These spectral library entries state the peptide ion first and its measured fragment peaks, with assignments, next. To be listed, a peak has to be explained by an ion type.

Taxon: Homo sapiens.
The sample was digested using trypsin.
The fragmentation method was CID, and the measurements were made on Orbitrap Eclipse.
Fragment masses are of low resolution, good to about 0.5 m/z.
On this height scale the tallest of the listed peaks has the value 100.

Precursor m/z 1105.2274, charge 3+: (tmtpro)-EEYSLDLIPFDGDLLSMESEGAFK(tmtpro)
{451.3, 14}(y1) {598.4, 18}(y2) {599.4, 4}(y2 isotope) {669.5, 4}(y3) {726.4, 17}(y4)
{855.5, 5}(y5) {926.5, 6}(b5) {942.5, 8}(y6) {956.6, 4}(b14++) {1024.1, 42}(y16++)
{1041.6, 8}(b6) {1042.6, 4}(b6 isotope) {1053.6, 5}(y7-H2O) {1056.7, 6}(b16++) {1154.6, 9}(b7)
{1155.5, 4}(b7 isotope) {1202.6, 4}(y8) {1267.7, 100}(b8) {1268.7, 34}(b8 isotope) {1289.7, 8}(y9)
{1358.8, 15}(b22++) {1423.2, 6}(b23-H2O++)
Reliability: almost certain, 99%

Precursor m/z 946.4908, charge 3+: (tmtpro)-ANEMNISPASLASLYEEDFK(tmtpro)
{451.3, 52}(y1) {598.4, 40}(y2) {707.8, 43}(b11-H2O++) {713.4, 28}(y3) {714.5, 13}(y3 isotope)
{750.4, 17}(b4) {752.6, 55}(b12++) {786.8, 44}(b13-H2O++) {796.1, 21}(b13++) {824.5, 13}(y4-H2O)
{842.5, 44}(y4) {843.6, 100}(b14-H2O++) {852.6, 19}(b14++) {864.4, 14}(b5) {878.4, 14}(y13-H2O++)
{887.6, 15}(y13++) {971.5, 38}(y5) {972.5, 14}(y5 isotope) {977.5, 78}(b6) {978.5, 24}(b6 isotope)
{1064.5, 62}(b7) {1065.5, 22}(b7 isotope) {1101.1, 13}(y17-H2O++) {1111.5, 13}(b18-H2O++) {1120.6, 13}(b18++)
{1134.6, 63}(y6) {1135.6, 25}(y6 isotope) {1194.2, 30}(b19++) {1334.7, 13}(y8) {1503.7, 17}(b12)
{1704.0, 16}(b14)
Reliability: almost certain, 99%

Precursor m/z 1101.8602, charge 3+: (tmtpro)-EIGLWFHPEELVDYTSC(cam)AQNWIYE
{828.6, 14}(b11++) {878.1, 54}(b12++) {923.4, 10}(y7) {935.7, 17}(b13++) {1017.2, 63}(b14++)
{1067.8, 45}(b15++) {1170.5, 13}(y9) {1182.3, 8}(b17-H2O++) {1191.3, 35}(b17++) {1226.5, 10}(b18++)
{1271.6, 10}(y10) {1272.6, 7}(y10 isotope) {1281.8, 19}(b19-H2O++) {1290.9, 39}(b19++) {1347.9, 26}(b20++)
{1441.0, 51}(b21++) {1497.5, 100}(b22++) {1549.6, 8}(y12)
Reliability: almost certain, 99%